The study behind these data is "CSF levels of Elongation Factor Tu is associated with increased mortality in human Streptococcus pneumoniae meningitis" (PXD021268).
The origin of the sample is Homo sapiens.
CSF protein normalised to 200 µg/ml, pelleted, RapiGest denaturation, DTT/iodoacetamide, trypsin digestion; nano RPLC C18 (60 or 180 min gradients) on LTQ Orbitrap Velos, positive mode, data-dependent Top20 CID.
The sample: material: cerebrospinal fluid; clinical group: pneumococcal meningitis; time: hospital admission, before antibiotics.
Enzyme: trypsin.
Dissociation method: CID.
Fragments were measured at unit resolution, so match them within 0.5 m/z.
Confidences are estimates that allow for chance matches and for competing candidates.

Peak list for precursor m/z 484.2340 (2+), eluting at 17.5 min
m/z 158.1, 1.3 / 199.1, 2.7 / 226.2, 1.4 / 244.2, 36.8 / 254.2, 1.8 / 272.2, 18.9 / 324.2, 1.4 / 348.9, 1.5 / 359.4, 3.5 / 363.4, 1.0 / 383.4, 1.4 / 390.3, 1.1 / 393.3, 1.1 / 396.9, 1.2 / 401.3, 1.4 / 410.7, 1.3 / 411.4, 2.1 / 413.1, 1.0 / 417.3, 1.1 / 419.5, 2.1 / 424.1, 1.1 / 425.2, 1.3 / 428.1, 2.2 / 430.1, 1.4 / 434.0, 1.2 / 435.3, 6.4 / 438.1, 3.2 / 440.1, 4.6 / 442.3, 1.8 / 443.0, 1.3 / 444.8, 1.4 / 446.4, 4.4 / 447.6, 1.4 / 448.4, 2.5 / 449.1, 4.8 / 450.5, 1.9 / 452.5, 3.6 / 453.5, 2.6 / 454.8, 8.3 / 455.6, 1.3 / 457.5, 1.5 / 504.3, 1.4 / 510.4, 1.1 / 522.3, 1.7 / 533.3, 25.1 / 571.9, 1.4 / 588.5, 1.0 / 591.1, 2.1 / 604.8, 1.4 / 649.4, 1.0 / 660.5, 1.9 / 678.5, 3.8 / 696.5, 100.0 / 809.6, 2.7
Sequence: (+57.02)-TLYSSSPR
Conf.: 70%
Precursor neutral mass: 966.453 Da
Fragment matches: 696.5 y6 | 244.2 a2 | 533.3 y5 | 272.2 y2 or b2 | 435.3 b3 | 446.4 y4 | 359.4 y3 | 809.6 y7 | 447.6 y4 isotope